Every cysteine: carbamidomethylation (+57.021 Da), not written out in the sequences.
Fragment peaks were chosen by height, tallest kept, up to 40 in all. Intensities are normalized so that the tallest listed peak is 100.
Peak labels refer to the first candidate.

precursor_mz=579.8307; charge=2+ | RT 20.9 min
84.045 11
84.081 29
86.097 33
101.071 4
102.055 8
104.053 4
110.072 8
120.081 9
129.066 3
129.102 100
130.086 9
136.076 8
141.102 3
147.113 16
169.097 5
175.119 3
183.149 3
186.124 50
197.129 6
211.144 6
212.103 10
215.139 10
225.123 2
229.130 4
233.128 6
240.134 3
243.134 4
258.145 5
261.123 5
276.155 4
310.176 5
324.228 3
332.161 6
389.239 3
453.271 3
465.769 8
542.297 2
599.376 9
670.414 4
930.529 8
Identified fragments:
147.113: y1 +K
276.155: y2 +E
389.239: y3 +L
599.376: y5 +PL
670.414: y6 +A
930.529: y8 +PY
465.769: y8²⁺
229.130: b2 +(carb)-GK
129.102: y1-H2O
130.086: y1-NH3
258.145: y2-H2O
212.103: b2-NH3
324.228: PLL internal
332.161: PYA internal
453.271: PLLE internal
542.297: PYAPL internal
84.045: Imm-E-H2O
84.081: Imm-K-NH3
86.097: Imm-L/I
102.055: Imm-E
136.076: Imm-Y
Suggested sequence: (carb)-GKPYAPLLEK
Reliability: high, 85%
Could also be: nothing close
Formula: C54H87N13O15
Theoretical neutral mass: 1157.6445 Da
Error: +2.1 ppm
Bonds covered: 6 of 9
Protein: Large ribosomal subunit protein uL2 (rplB, A0A191W6P6)
Residues the ladder does not order: G1-K2, P3-Y4, P6-L7

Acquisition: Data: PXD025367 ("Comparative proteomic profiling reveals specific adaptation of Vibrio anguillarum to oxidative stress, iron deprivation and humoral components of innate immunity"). The sample analysed here came from Vibrio anguillarum. The protease here was trypsin. The instrument was Q Exactive, and the fragmentation method was HCD.